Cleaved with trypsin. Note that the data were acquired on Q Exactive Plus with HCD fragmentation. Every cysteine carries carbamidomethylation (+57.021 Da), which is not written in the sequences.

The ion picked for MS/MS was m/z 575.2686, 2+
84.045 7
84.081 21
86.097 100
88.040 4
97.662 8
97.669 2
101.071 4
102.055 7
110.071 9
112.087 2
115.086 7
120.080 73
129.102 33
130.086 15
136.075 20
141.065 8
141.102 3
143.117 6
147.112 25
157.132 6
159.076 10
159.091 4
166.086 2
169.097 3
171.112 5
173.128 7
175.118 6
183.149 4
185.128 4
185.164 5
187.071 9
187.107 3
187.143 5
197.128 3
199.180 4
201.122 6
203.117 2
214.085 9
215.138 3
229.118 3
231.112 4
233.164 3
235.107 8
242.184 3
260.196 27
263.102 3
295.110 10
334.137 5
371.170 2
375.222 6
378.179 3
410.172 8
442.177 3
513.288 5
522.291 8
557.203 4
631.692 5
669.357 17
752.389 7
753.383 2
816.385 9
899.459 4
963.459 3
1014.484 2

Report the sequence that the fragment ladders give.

Neutral precursor mass: 1148.523 Da, from m/z 575.2686 at charge 2+.

y ladder, read from the C-terminal end, beginning with water plus a proton (19.018):
y1 147.112: +128.094 = K
y2 260.196: +113.084 = L/I
y3 375.222: +115.026 = D
y4 522.291: +147.069 = F
y5 669.357: +147.066 = F
y6 816.385: +147.028 = M(+15.99)
y7 963.459: +147.074 = F
Step from the last y ion to MH+: 186.07 = a gap that fits W, or A + D, or E + G (order open)

We read the b series from the N-terminus, starting from a proton (1.007):
b? 187.071: +186.064 = a gap that fits W, or A + D, or E + G (order open)
b? 334.137: +147.066 = F

What the steps support is <gap 186.064>FM[Oxidation]FFDLK; they leave the rest open. L stands for leucine or isoleucine, which have the same mass.

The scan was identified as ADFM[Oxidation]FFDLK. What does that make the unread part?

The gap of 186.064 is AD, calculated 186.064.
Its calculated mass is 1148.521 Da, and the precursor gives 1148.523.

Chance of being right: 0.99
Annotation:
84.081: imm. K-NH3
86.097: imm. L/I
88.040: imm. D
120.080: imm. F
129.102: y1-H2O
130.086: y1-NH3
147.112: y1
159.076: a2
187.071: b2
201.122: internal-DL-CO
229.118: internal-DL
235.107: internal-DF-CO
242.184: y2-H2O
260.196: y2
263.102: internal-DF
295.110: internal-FM[Oxidation]
334.137: b3
375.222: y3
442.177: internal-FM[Oxidation]F
522.291: y4
557.203: internal-DFM[Oxidation]F
669.357: y5
752.389: y6-CH4SO
816.385: y6
899.459: y7-CH4SO
963.459: y7
1014.484: y8-CH4SO